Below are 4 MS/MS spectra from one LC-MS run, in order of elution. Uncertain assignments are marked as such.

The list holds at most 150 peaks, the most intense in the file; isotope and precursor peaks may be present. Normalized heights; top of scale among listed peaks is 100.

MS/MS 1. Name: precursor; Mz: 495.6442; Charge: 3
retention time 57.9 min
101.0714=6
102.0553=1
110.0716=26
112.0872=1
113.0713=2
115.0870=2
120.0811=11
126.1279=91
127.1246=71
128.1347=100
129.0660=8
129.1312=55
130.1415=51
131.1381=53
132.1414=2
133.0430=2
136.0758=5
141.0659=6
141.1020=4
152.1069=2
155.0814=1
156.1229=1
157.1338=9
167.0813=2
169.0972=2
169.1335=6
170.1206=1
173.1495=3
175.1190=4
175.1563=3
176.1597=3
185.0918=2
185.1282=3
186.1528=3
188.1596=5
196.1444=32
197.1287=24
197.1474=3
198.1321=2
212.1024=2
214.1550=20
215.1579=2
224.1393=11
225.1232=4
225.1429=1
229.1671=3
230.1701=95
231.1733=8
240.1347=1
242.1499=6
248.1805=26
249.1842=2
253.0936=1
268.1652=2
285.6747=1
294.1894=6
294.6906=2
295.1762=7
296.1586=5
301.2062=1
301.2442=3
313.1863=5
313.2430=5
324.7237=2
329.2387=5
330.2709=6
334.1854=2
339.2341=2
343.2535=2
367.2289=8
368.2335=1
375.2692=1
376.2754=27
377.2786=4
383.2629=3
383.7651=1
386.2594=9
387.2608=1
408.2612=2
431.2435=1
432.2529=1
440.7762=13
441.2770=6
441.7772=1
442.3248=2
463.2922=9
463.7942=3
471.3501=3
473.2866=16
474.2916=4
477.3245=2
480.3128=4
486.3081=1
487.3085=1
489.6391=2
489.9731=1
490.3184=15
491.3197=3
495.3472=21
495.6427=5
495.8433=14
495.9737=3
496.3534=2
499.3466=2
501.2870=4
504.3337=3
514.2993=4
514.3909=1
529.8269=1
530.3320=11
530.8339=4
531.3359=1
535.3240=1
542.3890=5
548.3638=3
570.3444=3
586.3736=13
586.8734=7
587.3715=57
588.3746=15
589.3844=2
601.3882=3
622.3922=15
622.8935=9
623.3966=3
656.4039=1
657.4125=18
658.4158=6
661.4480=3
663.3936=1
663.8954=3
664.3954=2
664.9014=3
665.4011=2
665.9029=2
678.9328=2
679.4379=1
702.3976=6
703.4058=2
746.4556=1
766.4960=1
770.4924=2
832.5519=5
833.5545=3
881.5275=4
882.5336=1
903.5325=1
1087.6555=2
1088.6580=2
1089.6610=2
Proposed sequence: QLALK(tmt)DPNK(tmt)
Probability correct: 99%
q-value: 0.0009; Order taken from the database: none
Annotation: 376.2754 is y1, 490.3184 is y2, 587.3715 is y3, 294.1894 is y3++, 702.3976 is y4, 530.3320 is y5++, 622.3922 is y7++, 678.9328 is y8++, 242.1499 is b2, 313.1863 is b3, 570.3444 is y3-NH3, 285.6747 is y3-NH3++, 224.1393 is b2-H2O, 225.1232 is b2-NH3, 295.1762 is b3-H2O, 296.1586 is b3-NH3, 408.2612 is b4-H2O, 766.4960 is b5-NH3, 383.2629 is b5-H2O++, 881.5275 is b6-NH3, 440.7762 is b6-H2O++, 101.0714 is a1, 214.1550 is a2, 489.6391 is parent-H2O+++, 495.6427 is parent+++, 542.3890 is internal-ALK(tmt), 586.3736 is internal-LK(tmt)D, 657.4125 is internal-ALK(tmt)D, 230.1701 is tag ion, 126.1279 is tag reporter, 127.1246 is tag reporter, 128.1347 is tag reporter, 129.1312 is tag reporter, 130.1415 is tag reporter, 131.1381 is tag reporter, 132.1414 is tag reporter isotope, 215.1579 is a2 isotope, 225.1429 is b2-H2O isotope, 231.1733 is tag ion isotope, 294.6906 is y3++ isotope, 377.2786 is y1 isotope, 383.7651 is b5-H2O++ isotope, 441.2770 is b6-H2O++ isotope, 441.7772 is b6-H2O++ 2nd isotope, 489.9731 is parent-H2O+++ isotope, 491.3197 is y2 isotope, 495.9737 is parent+++ isotope, 530.8339 is y5++ isotope, 531.3359 is y5++ 2nd isotope, 588.3746 is y3 isotope, 622.8935 is y7++ isotope, 623.3966 is y7++ 2nd isotope, 658.4158 is internal-ALK(tmt)D isotope, 679.4379 is y8++ isotope, 703.4058 is y4 isotope, 882.5336 is b6-NH3 isotope

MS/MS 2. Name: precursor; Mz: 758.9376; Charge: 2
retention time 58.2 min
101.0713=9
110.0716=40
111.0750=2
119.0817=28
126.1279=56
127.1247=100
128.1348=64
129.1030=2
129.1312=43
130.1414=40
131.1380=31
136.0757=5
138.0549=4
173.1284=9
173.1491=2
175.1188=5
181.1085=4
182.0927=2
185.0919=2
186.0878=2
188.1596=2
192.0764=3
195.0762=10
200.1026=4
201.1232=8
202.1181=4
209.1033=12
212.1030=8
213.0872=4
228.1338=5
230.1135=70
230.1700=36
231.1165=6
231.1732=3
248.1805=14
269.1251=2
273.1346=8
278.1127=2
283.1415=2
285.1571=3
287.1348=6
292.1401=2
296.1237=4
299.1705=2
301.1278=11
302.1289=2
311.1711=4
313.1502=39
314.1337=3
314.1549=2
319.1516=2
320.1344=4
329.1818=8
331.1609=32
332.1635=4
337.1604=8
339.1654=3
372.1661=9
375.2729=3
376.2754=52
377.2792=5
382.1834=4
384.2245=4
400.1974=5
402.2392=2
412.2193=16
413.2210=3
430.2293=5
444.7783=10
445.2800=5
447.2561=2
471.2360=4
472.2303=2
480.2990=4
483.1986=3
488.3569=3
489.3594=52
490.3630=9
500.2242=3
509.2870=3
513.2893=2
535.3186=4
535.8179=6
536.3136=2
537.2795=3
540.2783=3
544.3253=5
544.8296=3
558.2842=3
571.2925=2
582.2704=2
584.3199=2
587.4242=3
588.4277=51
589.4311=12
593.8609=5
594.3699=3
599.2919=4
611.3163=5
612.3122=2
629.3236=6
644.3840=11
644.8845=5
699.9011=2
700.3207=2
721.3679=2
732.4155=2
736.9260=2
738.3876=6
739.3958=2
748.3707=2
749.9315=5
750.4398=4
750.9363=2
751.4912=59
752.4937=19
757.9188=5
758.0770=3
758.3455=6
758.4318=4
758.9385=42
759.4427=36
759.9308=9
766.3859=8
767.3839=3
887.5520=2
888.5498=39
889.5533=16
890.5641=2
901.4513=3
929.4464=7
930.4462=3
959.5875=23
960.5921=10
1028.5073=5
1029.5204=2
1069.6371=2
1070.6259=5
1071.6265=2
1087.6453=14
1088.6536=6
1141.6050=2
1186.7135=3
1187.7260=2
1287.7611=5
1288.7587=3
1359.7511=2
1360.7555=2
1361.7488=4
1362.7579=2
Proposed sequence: TQTVQAHYVLK(tmt)
Probability correct: 99%
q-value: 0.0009; Protein match: Alpha-2-macroglobulin (A2M, Q7SIH1); Order taken from the database: T1-Q2
Annotation: 376.2754 is y1, 489.3594 is y2, 588.4277 is y3, 751.4912 is y4, 888.5498 is y5, 444.7783 is y5++, 959.5875 is y6, 480.2990 is y6++, 1087.6453 is y7, 544.3253 is y7++, 1186.7135 is y8, 593.8609 is y8++, 1287.7611 is y9, 644.3840 is y9++, 230.1135 is b2, 331.1609 is b3, 430.2293 is b4, 558.2842 is b5, 629.3236 is b6, 766.3859 is b7, 929.4464 is b8, 1028.5073 is b9, 1141.6050 is b10, 1070.6259 is y7-NH3, 535.8179 is y7-NH3++, 699.9011 is y10-NH3++, 212.1030 is b2-H2O, 213.0872 is b2-NH3, 313.1502 is b3-H2O, 314.1337 is b3-NH3, 412.2193 is b4-H2O, 540.2783 is b5-H2O, 611.3163 is b6-H2O, 748.3707 is b7-H2O, 202.1181 is a2, 738.3876 is a7, 901.4513 is a8, 749.9315 is parent-H2O++, 758.9385 is parent++, 173.1284 is internal-TV-CO, 181.1085 is internal-AH-CO, 200.1026 is internal-QA, 201.1232 is internal-TV, 209.1033 is internal-AH, 228.1338 is internal-VQ, 273.1346 is internal-HY-CO, 299.1705 is internal-VQA, 301.1278 is internal-HY, 311.1711 is internal-QTV-H2O, 329.1818 is internal-QTV, 337.1604 is internal-QAH, 372.1661 is internal-AHY, 400.1974 is internal-HYV, 471.2360 is internal-AHYV, 500.2242 is internal-QAHY, 101.0713 is imm Q, 110.0716 is imm H, 136.0757 is imm Y, 230.1700 is tag ion, 126.1279 is tag reporter, 127.1247 is tag reporter, 128.1348 is tag reporter, 129.1312 is tag reporter, 130.1414 is tag reporter, 131.1380 is tag reporter, 111.0750 is imm H isotope, 231.1165 is b2 isotope, 231.1732 is tag ion isotope, 302.1289 is internal-HY isotope, 314.1549 is b3-H2O isotope, 332.1635 is b3 isotope, 377.2792 is y1 isotope, 413.2210 is b4-H2O isotope, 445.2800 is y5++ isotope, 490.3630 is y2 isotope, 544.8296 is y7++ isotope, 589.4311 is y3 isotope, 644.8845 is y9++ isotope, 739.3958 is a7 isotope, 750.4398 is parent-H2O++ isotope, 750.9363 is parent-H2O++ 2nd isotope, 752.4937 is y4 isotope, 759.4427 is parent++ isotope, 767.3839 is b7 isotope, 889.5533 is y5 isotope, 890.5641 is y5 2nd isotope, 930.4462 is b8 isotope, 960.5921 is y6 isotope, 1071.6265 is y7-NH3 isotope, 1088.6536 is y7 isotope, 1187.7260 is y8 isotope, 1288.7587 is y9 isotope

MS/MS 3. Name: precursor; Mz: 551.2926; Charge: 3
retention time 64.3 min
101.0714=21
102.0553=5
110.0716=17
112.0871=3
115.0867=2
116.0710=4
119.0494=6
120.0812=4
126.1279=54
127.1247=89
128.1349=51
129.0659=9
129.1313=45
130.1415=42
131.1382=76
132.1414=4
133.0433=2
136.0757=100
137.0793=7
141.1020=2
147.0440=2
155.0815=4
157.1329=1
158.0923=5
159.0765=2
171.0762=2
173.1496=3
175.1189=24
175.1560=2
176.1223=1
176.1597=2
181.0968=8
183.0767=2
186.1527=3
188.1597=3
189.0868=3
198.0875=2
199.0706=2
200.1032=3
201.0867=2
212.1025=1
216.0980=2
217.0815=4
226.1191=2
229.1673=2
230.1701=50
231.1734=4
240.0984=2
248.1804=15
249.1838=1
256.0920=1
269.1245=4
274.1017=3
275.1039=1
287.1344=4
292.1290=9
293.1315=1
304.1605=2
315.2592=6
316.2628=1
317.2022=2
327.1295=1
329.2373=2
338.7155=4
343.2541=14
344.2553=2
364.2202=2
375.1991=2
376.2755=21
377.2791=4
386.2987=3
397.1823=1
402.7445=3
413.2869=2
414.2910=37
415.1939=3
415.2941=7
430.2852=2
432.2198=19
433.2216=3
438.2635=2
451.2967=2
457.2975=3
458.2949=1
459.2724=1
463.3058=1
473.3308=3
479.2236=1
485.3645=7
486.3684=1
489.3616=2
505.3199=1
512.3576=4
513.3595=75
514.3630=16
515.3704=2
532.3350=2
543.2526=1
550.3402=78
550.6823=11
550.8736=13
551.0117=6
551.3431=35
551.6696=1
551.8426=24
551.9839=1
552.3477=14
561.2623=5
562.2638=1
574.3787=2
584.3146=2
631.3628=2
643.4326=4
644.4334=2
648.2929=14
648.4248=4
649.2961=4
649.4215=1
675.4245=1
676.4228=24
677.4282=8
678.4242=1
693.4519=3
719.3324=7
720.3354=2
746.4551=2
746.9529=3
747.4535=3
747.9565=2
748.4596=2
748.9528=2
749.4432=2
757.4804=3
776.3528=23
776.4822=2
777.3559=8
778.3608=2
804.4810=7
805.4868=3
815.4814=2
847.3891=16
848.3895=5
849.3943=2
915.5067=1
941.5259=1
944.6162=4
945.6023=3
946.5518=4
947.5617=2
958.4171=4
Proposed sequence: (tmt)-LAVYQAGASEGAER via the M+1 peak
Probability correct: 99%
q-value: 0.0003; Order taken from the database: none
Annotation: 175.1189 is y1, 304.1605 is y2, 375.1991 is y3, 432.2198 is y4, 561.2623 is y5, 648.2929 is y6, 719.3324 is y7, 776.3528 is y8, 847.3891 is y9, 343.2541 is b1, 414.2910 is b2, 513.3595 is b3, 676.4228 is b4, 804.4810 is b5, 158.0923 is y1-NH3, 287.1344 is y2-NH3, 415.1939 is y4-NH3, 543.2526 is y5-H2O, 958.4171 is y10-NH3, 479.2236 is y10-H2O++, 915.5067 is b7-NH3, 315.2592 is a1, 386.2987 is a2, 485.3645 is a3, 648.4248 is a4, 776.4822 is a5, 129.0659 is internal-AG, 159.0765 is internal-AS, 183.0767 is internal-AE-H2O, 189.0868 is internal-SE-CO, 198.0875 is internal-GAS-H2O, 199.0706 is internal-SE-H2O, 200.1032 is internal-QA, 201.0867 is internal-AE, 216.0980 is internal-GAS, 217.0815 is internal-SE, 256.0920 is internal-SEG-H2O, 274.1017 is internal-SEG, 292.1290 is internal-YQ, 101.0714 is imm Q, 102.0553 is imm E, 112.0871 is imm R-NH3, 136.0757 is imm Y, 230.1701 is tag ion, 126.1279 is tag reporter, 127.1247 is tag reporter, 128.1349 is tag reporter, 129.1313 is tag reporter, 130.1415 is tag reporter, 131.1382 is tag reporter, 132.1414 is tag reporter isotope, 137.0793 is imm Y isotope, 176.1223 is y1 isotope, 231.1734 is tag ion isotope, 293.1315 is internal-YQ isotope, 316.2628 is a1 isotope, 344.2553 is b1 isotope, 415.2941 is b2 isotope, 433.2216 is y4 isotope, 486.3684 is a3 isotope, 514.3630 is b3 isotope, 515.3704 is b3 2nd isotope, 562.2638 is y5 isotope, 649.2961 is y6 isotope, 677.4282 is b4 isotope, 720.3354 is y7 isotope, 777.3559 is y8 isotope, 778.3608 is y8 2nd isotope, 805.4868 is b5 isotope, 848.3895 is y9 isotope, 849.3943 is y9 2nd isotope

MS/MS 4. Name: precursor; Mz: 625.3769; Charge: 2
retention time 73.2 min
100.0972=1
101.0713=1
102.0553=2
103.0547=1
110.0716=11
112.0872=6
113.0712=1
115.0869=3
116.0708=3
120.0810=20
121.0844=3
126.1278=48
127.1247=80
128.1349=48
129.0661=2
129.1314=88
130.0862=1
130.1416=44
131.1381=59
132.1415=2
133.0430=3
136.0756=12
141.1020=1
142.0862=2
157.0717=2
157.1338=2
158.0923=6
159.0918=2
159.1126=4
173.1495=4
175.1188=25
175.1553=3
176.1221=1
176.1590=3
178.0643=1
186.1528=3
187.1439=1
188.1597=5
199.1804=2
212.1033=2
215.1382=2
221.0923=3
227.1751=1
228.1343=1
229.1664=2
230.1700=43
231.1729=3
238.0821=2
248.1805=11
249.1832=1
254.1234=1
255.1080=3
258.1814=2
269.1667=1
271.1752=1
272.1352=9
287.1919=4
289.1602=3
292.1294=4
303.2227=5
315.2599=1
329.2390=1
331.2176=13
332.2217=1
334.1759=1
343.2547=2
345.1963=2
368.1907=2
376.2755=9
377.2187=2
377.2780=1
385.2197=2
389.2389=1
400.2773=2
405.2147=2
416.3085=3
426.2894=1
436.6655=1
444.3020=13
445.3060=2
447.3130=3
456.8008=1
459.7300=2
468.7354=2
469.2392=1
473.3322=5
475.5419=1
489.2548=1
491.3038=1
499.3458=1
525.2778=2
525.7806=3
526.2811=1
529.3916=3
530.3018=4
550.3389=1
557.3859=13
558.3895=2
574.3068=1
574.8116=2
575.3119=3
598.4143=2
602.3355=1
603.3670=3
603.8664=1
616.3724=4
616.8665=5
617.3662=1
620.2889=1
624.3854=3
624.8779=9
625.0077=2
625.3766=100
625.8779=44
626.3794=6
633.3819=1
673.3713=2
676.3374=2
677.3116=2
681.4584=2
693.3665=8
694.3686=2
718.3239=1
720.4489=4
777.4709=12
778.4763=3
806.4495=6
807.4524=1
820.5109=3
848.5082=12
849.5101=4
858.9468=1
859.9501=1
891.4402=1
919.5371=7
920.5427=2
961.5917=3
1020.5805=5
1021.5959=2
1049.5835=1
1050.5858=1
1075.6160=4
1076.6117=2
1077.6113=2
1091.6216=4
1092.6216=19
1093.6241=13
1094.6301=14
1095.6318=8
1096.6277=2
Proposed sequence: (tmt)-TLIYGALNR
Probability correct: 75%
Competing matches: none of these (25%)
Annotation: 175.1188 is y1, 289.1602 is y2, 530.3018 is y5, 693.3665 is y6, 806.4495 is y7, 919.5371 is y8, 331.2176 is b1, 444.3020 is b2, 557.3859 is b3, 720.4489 is b4, 777.4709 is b5, 848.5082 is b6, 961.5917 is b7, 158.0923 is y1-NH3, 272.1352 is y2-NH3, 385.2197 is y3-NH3, 676.3374 is y6-NH3, 426.2894 is b2-H2O, 303.2227 is a1, 416.3085 is a2, 529.3916 is a3, 820.5109 is a6, 616.3724 is parent-H2O++, 616.8665 is parent-NH3++, 625.3766 is parent++, 292.1294 is internal-YGA, 334.1759 is internal-IYG, 405.2147 is internal-IYGA, 112.0872 is imm R-NH3, 136.0756 is imm Y, 230.1700 is tag ion, 126.1278 is tag reporter, 127.1247 is tag reporter, 128.1349 is tag reporter, 129.1314 is tag reporter, 130.1416 is tag reporter, 131.1381 is tag reporter, 132.1415 is tag reporter isotope, 176.1221 is y1 isotope, 231.1729 is tag ion isotope, 332.2217 is b1 isotope, 445.3060 is b2 isotope, 558.3895 is b3 isotope, 617.3662 is parent-NH3++ isotope, 625.8779 is parent++ isotope, 626.3794 is parent++ 2nd isotope, 694.3686 is y6 isotope, 778.4763 is b5 isotope, 807.4524 is y7 isotope, 849.5101 is b6 isotope, 920.5427 is y8 isotope

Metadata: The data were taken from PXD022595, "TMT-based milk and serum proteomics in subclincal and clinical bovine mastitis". The sample was obtained from Bos taurus. Experimental condition: material: serum. Digestion of the proteins employed trypsin. Acquired on Q Exactive.